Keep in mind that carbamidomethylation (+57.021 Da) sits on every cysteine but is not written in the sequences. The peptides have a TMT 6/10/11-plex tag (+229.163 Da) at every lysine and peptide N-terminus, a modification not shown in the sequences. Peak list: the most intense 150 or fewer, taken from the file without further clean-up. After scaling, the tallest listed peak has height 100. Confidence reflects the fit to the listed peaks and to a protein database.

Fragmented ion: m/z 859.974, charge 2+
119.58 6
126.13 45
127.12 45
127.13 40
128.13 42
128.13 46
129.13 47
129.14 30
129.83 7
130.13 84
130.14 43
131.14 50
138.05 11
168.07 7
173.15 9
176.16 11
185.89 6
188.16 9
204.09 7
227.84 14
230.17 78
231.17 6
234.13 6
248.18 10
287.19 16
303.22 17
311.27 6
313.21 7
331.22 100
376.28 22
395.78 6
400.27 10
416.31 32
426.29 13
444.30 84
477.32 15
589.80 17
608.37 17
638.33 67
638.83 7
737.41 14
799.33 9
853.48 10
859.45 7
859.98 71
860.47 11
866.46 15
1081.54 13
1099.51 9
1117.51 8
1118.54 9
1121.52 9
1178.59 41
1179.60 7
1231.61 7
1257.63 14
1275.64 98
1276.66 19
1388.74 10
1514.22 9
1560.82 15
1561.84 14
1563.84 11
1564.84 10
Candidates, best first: {"TLPPSQEEMTK": "99%"}
Mods: only the fixed ones
Calculated mass: 1717.9326 Da
Bonds covered: 9 of 10
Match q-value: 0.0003
From protein: Immunoglobulin heavy constant gamma 4 (IGHG4, P01861)
Location: 230-240
Taxon: Homo sapiens
Observed mass: 1717.933 Da
Specificity: one end was not made by the enzyme
Residues the ladder does not order: S5-Q6
Peak labels:
* 126.13 = reporter
* 127.12 = reporter
* 127.13 = reporter
* 128.13 = reporter
* 128.13 = reporter
* 129.13 = reporter
* 129.14 = reporter
* 130.13 = reporter
* 130.14 = reporter
* 131.14 = reporter
* 230.17 = intact tag
* 303.22 = a1
* 331.22 = b1
* 376.28 = y1
* 416.31 = a2
* 426.29 = b2-H2O
* 444.30 = b2
* 477.32 = y2
* 589.80 = y8^2+
* 608.37 = y3
* 638.33 = y9^2+
* 638.83 = y9^2+ M+1
* 737.41 = y4
* 859.98 = precursor^2+
* 866.46 = y5
* 1081.54 = y7
* 1178.59 = y8
* 1179.60 = y8 M+1
* 1257.63 = y9-H2O
* 1275.64 = y9
* 1388.74 = y10

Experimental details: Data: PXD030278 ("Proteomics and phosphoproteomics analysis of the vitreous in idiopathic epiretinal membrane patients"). Sample from Homo sapiens. Sample details: material: vitreous humor. Digestion enzyme: trypsin. MS2 spectra: HCD, acquired on Orbitrap Exploris 480.